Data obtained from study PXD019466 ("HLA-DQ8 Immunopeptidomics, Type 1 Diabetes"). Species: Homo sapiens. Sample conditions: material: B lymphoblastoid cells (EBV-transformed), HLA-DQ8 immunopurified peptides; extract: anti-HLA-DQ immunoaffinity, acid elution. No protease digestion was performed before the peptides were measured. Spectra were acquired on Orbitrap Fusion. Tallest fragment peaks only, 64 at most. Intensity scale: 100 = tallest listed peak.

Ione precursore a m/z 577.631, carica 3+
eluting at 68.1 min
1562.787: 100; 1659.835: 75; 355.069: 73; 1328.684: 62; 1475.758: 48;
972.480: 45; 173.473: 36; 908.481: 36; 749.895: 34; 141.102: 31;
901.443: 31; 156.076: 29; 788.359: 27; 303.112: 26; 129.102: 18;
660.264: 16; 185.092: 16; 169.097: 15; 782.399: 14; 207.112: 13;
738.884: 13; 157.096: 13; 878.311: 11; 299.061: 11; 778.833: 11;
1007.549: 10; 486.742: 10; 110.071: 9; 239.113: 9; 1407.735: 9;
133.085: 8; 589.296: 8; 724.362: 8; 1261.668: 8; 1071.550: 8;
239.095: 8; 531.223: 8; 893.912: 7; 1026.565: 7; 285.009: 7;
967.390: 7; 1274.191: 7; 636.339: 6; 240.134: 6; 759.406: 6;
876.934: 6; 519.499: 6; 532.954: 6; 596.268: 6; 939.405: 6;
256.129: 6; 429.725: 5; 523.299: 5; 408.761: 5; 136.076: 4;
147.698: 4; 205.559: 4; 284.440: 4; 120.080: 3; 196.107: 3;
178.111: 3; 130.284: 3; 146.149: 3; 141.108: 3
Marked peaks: 110.071 immonium H | 120.080 immonium F | 141.102 a2 | 156.076 y1 | 157.096 internal-PS-CO | 169.097 b2 | 185.092 internal-PS | 239.113 y2-CH4SO | 256.129 b3 | 303.112 y2 | 486.742 y8++ | 531.223 y4 | 589.296 internal-PSFGSL | 596.268 y5-CH4SO | 636.339 y11++ | 660.264 y5 | 724.362 y6-CH4SO | 759.406 b8 | 788.359 y6 | 901.443 y7 | 908.481 y8-CH4SO | 972.480 y8 | 1007.549 y9-CH4SO | 1071.550 y9 | 1328.684 y12 | 1475.758 y13 | 1562.787 y14 | 1659.835 y15
Candidate: APSFGSLVALKELDM(ox)H (0.99)
Modified residues: oxidation on M15 | Formula: C77H123N19O24S | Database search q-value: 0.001 | Order not shown by the fragments: S6-L7, L13-D14